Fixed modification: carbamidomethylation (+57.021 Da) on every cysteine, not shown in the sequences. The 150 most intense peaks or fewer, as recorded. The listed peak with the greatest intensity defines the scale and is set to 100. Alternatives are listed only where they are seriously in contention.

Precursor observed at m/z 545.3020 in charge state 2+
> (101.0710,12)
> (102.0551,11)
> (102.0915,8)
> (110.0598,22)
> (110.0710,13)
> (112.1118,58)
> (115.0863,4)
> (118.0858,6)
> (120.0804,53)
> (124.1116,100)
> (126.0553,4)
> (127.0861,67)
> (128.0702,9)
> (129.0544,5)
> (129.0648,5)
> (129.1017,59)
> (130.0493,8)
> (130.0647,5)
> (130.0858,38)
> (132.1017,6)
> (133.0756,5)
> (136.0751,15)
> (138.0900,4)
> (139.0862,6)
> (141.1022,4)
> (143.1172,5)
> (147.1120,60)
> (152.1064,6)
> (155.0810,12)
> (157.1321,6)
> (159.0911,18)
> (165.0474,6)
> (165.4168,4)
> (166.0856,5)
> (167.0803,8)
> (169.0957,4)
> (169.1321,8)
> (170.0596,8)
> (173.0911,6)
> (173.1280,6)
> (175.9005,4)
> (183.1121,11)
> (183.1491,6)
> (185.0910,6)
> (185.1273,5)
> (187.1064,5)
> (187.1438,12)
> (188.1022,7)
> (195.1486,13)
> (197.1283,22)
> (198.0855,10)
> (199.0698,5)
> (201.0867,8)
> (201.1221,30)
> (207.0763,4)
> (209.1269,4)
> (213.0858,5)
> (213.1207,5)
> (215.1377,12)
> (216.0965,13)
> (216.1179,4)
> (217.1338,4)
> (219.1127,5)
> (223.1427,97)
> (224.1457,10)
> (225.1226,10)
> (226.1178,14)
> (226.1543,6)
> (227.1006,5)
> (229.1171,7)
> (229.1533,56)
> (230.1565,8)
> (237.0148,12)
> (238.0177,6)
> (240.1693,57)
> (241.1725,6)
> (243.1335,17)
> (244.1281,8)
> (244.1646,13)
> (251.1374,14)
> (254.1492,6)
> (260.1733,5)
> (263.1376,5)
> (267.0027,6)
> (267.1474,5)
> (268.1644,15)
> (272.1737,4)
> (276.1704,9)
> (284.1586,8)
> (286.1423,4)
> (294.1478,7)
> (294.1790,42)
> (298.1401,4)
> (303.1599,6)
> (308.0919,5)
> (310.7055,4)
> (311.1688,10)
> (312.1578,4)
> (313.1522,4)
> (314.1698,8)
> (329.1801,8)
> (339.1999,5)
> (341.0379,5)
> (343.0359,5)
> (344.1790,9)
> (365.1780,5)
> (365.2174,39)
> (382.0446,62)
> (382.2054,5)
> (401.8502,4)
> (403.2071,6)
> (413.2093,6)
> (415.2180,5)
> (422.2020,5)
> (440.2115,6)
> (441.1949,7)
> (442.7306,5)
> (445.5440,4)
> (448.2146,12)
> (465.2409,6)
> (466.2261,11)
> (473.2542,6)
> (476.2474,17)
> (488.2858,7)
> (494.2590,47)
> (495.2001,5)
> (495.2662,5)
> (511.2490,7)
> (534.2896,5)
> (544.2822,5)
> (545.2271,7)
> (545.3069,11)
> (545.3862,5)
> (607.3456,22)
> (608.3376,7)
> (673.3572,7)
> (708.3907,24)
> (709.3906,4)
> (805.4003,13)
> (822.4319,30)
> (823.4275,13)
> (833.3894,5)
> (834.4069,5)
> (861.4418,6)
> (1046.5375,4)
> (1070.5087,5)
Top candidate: [Delta:H(2)C(2)]-QLNTIEAFK
Confidence in the match: very likely
Alternatives: none
PTMs: an acetaldehyde adduct on the N-terminus; Theoretical neutral mass: 1088.5866 Da; Precursor error: +2.6 ppm; Share of listed intensity explained: 39%; Bond coverage: 8 of 8; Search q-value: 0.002; Protein: ATP synthase subunit d, mitochondrial (DASC09_022570, A0AAV5QJF3); Order not fixed by the main ion series: none
Identified fragments:
- 101.0710: Imm-Q
- 102.0551: Imm-E
- 120.0804: Imm-F
- 127.0861: a1
- 129.1017: y1-18
- 130.0858: y1-17
- 147.1120: y1
- 155.0810: b1
- 240.1693: a2
- 241.1725: a2 M+1
- 251.1374: b2-17
- 268.1644: b2
- 276.1704: y2-18
- 294.1790: y2
- 311.1688: internal LNT-18
- 314.1698: internal IEA
- 329.1801: internal LNT
- 344.1790: internal TIE
- 365.1780: b3-17
- 365.2174: y3
- 382.2054: b3
- 403.2071: y7-17^2+
- 415.2180: internal TIEA
- 465.2409: b4-18
- 466.2261: b4-17
- 476.2474: y4-18
- 494.2590: y4
- 495.2662: y4 M+1
- 607.3456: y5
- 708.3907: y6
- 709.3906: y6 M+1
- 805.4003: y7-17
- 822.4319: y7

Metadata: Sample organism: Saccharomycopsis capsularis. The sample: strain: CBS5638; material: cells; time: 3 days (vegetative growth); medium: YPD agar. Cleaved with trypsin. Acquisition details: instrument Q Exactive, fragmentation HCD.